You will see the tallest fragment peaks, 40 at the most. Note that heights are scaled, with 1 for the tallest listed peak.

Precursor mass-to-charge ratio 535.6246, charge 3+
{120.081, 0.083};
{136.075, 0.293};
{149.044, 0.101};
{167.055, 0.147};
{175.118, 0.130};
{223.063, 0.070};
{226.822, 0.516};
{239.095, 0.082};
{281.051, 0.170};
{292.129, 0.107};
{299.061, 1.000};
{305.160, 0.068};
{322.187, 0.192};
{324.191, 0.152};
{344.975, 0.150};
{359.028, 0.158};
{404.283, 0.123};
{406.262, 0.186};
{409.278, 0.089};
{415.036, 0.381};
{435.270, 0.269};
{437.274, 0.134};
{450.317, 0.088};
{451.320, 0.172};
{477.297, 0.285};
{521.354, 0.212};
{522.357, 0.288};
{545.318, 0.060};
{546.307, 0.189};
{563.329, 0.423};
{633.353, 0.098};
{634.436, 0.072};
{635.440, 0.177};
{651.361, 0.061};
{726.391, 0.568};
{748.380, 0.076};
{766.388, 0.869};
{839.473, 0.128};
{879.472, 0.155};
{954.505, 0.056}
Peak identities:
mz,ion
175.118,y1 +R
322.187,y2 +F
435.270,y3 +L
563.329,y4 +Q
726.391,y5 +Y
839.473,y6 +L
954.505,y7 +D
406.262,b1 +(+304.21)-T
477.297,b2 +A
651.361,b4 +SS
766.388,b5 +D
879.472,b6 +L
305.160,y2-NH3
545.318,y4-H2O
546.307,y4-NH3
633.353,b4-H2O
748.380,b5-H2O
292.129,int YQ
120.081,imm F
136.075,imm Y
Proposed sequence: (+304.21)-TASSDLYQLFR - 0.99
Formula: C66[13C]7H114N16[15N]2O22 | Monoisotopic mass: 1603.8531 Da | Explained intensity: 50% | Neutral mass: 1603.852 Da | Residues whose order the peaks leave open: none

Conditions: Peptides were generated by digestion with trypsin. Tandem mass spectra were obtained on Orbitrap Fusion Lumos.